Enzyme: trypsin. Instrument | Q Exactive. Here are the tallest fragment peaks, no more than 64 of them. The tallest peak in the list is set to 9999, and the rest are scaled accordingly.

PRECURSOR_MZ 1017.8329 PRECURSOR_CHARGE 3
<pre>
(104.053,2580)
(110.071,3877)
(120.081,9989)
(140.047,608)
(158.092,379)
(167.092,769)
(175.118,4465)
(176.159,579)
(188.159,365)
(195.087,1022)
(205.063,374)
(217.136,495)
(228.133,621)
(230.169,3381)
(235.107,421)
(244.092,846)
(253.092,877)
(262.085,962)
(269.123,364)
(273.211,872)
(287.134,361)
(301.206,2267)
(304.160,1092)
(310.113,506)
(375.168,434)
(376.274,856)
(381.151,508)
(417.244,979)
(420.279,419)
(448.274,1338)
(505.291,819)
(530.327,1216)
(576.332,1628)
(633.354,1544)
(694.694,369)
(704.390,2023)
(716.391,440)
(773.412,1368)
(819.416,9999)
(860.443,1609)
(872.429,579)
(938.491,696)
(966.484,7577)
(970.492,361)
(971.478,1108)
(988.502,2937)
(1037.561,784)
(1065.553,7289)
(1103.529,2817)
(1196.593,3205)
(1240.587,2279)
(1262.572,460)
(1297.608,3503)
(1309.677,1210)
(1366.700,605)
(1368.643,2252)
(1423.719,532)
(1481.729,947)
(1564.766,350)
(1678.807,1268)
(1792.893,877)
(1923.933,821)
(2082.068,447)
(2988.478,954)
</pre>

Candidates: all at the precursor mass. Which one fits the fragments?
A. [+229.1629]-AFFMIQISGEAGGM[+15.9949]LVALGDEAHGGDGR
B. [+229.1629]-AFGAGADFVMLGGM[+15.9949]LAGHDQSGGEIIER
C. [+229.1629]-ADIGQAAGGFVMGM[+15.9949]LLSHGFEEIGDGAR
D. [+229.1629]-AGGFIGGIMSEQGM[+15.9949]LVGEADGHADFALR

Option B, [+229.1629]-AFGAGADFVMLGGM[+15.9949]LAGHDQSGGEIIER. b and y ions that find a matching peak: 4 for A, 26 for B, 2 for C and 2 for D.

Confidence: 0.99
Peak assignments: 104.053 -> imm M | 110.071 -> imm H | 120.081 -> imm F | 158.092 -> y1-NH3 | 167.092 -> int GH-CO | 175.118 -> y1 | 195.087 -> int GH | 205.063 -> int GM[+15.9949] | 228.133 -> int LGG | 230.169 -> tag ion | 244.092 -> int DQ | 253.092 -> int HD | 262.085 -> int GGM[+15.9949] | 273.211 -> a1 | 287.134 -> y2-NH3 | 301.206 -> b1 | 304.160 -> y2 | 310.113 -> int GHD | 375.168 -> int LGGM[+15.9949] | 381.151 -> int HDQ | 417.244 -> y3 | 420.279 -> a2 | 448.274 -> b2 | 505.291 -> b3 | 530.327 -> y4 | 576.332 -> b4 | 633.354 -> b5 | 704.390 -> b6 | 716.391 -> y6 | 773.412 -> y7 | 819.416 -> b7 | 860.443 -> y8 | 938.491 -> a8 | 966.484 -> b8 | 970.492 -> y9-H2O | 971.478 -> y9-NH3 | 988.502 -> y9 | 1037.561 -> a9 | 1065.553 -> b9 | 1103.529 -> y10 | 1196.593 -> b10 | 1240.587 -> y11 | 1297.608 -> y12 | 1309.677 -> b11 | 1366.700 -> b12 | 1368.643 -> y13 | 1423.719 -> b13 | 1481.729 -> y14 | 1564.766 -> y15-CH4SO | 1678.807 -> y17-CH4SO